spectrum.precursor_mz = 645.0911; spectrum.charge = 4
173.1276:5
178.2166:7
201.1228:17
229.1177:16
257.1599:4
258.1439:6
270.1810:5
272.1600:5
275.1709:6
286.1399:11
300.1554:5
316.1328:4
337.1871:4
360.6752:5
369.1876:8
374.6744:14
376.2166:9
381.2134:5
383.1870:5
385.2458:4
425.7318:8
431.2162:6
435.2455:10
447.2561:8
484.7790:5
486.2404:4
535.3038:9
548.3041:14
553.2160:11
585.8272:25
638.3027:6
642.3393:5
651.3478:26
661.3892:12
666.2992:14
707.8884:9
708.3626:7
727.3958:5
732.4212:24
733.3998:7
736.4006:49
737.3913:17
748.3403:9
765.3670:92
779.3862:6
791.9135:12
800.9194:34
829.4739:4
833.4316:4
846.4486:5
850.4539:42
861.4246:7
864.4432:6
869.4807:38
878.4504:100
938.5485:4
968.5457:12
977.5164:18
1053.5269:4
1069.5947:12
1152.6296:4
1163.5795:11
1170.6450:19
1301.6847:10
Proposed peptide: VIHD(-h2o)NFGIVEGLMTTVHAITATQK 80%
Annotated peaks: {"y2": 275.17, "y3": 376.22, "y4": 447.26, "y5": 548.30, "y6": 661.39, "y7": 732.42, "y8": 869.48, "y8++": 435.25, "y9": 968.55, "y9++": 484.78, "y10": 1069.59, "y10++": 535.30, "y11": 1170.65, "y11++": 585.83, "y12": 1301.68, "y12++": 651.35, "y13++": 707.89, "y14++": 736.40, "y15++": 800.92, "y16++": 850.45, "b7": 765.37, "b7++": 383.19, "b8": 878.45, "b9": 977.52, "b11": 1163.58, "y2-H2O": 257.16, "y2-NH3": 258.14, "y11-H2O": 1152.63, "y12-H2O++": 642.34, "y14-H2O++": 727.40, "y15-H2O++": 791.91, "b7-NH3": 748.34, "b7-NH3++": 374.67, "b8-NH3": 861.42, "b8-NH3++": 431.22, "int. TV-CO": 173.13, "int. TV": 201.12, "int. VE": 229.12, "int. GIV": 270.18, "int. VEG": 286.14, "int. EGL": 300.16}

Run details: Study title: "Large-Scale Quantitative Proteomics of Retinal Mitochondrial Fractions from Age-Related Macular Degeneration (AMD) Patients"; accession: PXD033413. This sample is of Homo sapiens origin. Conditions of this sample: material: retinal pigment epithelium, organelle-enriched fraction; clinical group: early AMD (Minnesota Grading System stage 2). Enzymatic digestion was performed using trypsin. Which instrument? Orbitrap Fusion Lumos.